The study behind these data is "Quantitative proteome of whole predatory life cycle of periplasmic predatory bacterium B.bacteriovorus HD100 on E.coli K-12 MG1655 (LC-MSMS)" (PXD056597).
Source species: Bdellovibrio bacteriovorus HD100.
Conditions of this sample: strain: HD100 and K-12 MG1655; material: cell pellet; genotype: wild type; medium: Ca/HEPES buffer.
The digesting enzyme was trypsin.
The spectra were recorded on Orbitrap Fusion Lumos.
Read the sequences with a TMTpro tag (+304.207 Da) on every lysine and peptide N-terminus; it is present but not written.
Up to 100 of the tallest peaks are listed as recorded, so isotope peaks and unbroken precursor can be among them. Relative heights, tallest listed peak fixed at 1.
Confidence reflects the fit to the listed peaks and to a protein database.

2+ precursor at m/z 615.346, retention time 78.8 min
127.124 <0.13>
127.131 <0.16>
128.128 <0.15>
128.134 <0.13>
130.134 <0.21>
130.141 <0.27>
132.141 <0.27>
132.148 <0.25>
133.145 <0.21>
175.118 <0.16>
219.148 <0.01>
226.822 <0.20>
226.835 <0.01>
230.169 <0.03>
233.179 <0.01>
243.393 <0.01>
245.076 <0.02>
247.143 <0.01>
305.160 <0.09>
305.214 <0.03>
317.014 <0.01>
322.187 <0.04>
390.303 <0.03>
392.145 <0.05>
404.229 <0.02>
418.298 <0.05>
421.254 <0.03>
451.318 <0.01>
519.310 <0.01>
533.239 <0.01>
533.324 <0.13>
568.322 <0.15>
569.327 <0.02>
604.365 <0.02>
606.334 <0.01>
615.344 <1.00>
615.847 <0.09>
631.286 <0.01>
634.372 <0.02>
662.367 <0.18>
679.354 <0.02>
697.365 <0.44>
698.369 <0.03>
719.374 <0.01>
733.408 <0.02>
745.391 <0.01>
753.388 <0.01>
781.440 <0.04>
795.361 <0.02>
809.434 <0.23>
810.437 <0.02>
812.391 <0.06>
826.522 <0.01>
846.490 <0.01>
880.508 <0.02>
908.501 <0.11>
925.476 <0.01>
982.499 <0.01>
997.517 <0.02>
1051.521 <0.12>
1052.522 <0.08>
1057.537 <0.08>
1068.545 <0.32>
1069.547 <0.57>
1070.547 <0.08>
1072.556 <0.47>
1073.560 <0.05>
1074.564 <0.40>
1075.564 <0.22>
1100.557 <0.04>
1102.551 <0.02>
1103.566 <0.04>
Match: IDEFVFR
Match probability: 0.70
Next best: LDEFVFR 0.30
The sequence fits with Ile and with Leu.
Precursor neutral mass: 1228.677 Da
Peak annotations for the leading candidate: 127.124 [reporter]; 127.131 [reporter]; 128.128 [reporter]; 128.134 [reporter]; 130.134 [reporter]; 130.141 [reporter]; 132.141 [reporter]; 132.148 [reporter]; 133.145 [reporter]; 175.118 [y1]; 219.148 [int(FV-CO)]; 245.076 [int(DE)]; 247.143 [int(FV)]; 305.160 [y2-NH3]; 305.214 [cleaved tag]; 322.187 [y2]; 390.303 [a1]; 392.145 [int(DEF)]; 404.229 [y3-NH3]; 418.298 [b1]; 421.254 [y3]; 533.324 [b2]; 568.322 [y4]; 569.327 [y4 isotope]; 606.334 [prec-H2O++]; 615.344 [prec++]; 615.847 [prec++ isotope]; 634.372 [a3]; 662.367 [b3]; 679.354 [y5-H2O]; 697.365 [y5]; 698.369 [y5 isotope]; 781.440 [a4]; 795.361 [y6-NH3]; 809.434 [b4]; 810.437 [b4 isotope]; 812.391 [y6]; 880.508 [a5]; 908.501 [b5]